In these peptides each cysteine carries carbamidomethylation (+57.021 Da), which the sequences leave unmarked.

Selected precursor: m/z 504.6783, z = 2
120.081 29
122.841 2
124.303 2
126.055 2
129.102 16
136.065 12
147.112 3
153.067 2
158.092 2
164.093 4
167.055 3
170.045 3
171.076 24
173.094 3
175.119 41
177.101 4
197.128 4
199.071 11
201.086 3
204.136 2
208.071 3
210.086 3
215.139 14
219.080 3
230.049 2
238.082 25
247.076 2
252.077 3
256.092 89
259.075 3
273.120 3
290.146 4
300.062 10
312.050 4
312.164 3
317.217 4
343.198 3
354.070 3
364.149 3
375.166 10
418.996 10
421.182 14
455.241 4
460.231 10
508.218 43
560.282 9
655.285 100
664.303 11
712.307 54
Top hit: S(ph)EGFSMDR
P(correct): 99%
Mods: phosphorylation on S1
Chemical formula: C37H58N11O18PS
Calculated mass: 1007.3420 Da
Precursor mass error: +0.1 ppm
Share of listed intensity explained: 64%
Cleavages seen: 6 of 7
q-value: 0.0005
Organism: Homo sapiens
Measured neutral mass: 1007.342 Da
Identified fragments:
m/z 175.119: y1
m/z 290.146: y2
m/z 421.182: y3
m/z 508.218: y4
m/z 655.285: y5
m/z 712.307: y6
m/z 354.070: b3
m/z 158.092: y1-NH3
m/z 273.120: y2-NH3
m/z 199.071: b2-H3PO4
m/z 256.092: b3-H3PO4
m/z 219.080: int. SM
m/z 247.076: int. MD
m/z 120.081: immonium F

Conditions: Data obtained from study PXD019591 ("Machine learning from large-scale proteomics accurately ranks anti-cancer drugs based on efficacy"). Sampled organism(s): Homo sapiens. Experimental condition: material: cancer cell line. enzyme=trypsin. MS/MS acquired on Q Exactive Plus.